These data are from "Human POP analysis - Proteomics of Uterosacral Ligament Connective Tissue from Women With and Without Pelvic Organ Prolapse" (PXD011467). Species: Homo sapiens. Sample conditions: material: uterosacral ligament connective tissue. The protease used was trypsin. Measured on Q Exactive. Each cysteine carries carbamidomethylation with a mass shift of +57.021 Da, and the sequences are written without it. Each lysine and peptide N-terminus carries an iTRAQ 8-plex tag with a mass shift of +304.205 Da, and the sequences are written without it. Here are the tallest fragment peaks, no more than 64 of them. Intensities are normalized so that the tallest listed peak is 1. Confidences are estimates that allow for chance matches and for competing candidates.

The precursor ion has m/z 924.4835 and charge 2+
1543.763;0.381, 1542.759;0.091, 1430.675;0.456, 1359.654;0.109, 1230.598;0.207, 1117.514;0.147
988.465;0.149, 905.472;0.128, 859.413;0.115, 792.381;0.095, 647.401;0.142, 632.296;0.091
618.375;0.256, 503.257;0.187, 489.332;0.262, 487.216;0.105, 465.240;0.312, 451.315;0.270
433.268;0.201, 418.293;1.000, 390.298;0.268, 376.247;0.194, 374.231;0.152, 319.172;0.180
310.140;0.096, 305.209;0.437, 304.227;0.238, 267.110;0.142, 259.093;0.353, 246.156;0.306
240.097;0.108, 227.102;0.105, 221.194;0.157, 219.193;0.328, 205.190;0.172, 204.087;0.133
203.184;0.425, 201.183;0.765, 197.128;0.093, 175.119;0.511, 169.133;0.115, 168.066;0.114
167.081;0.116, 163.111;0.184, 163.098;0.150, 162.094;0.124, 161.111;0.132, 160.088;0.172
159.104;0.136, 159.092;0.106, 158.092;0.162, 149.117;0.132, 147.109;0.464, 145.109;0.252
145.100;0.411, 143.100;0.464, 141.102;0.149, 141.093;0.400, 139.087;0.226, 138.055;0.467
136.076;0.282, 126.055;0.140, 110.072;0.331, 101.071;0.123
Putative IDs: {"IAQ(+0.98)LEEQVEQEAR": "99%"}
Modified residues: deamidation on Q3; Formula: C71[13C]7H130N21[15N]O29; Calculated monoisotopic mass: 1846.9579 Da; Matched intensity: 28%; Measured neutral mass: 1846.952 Da
Interpreted peaks: imm Q at 101.07; y1-NH3 at 158.09; y1 at 175.12; y2 at 246.16; a1 at 390.30; b1 at 418.29; b2 at 489.33; y4 at 503.26; b3 at 618.38; y5 at 632.30; y8 at 988.47; y9 at 1117.51; y10 at 1230.60; y11 at 1359.65; y12 at 1430.68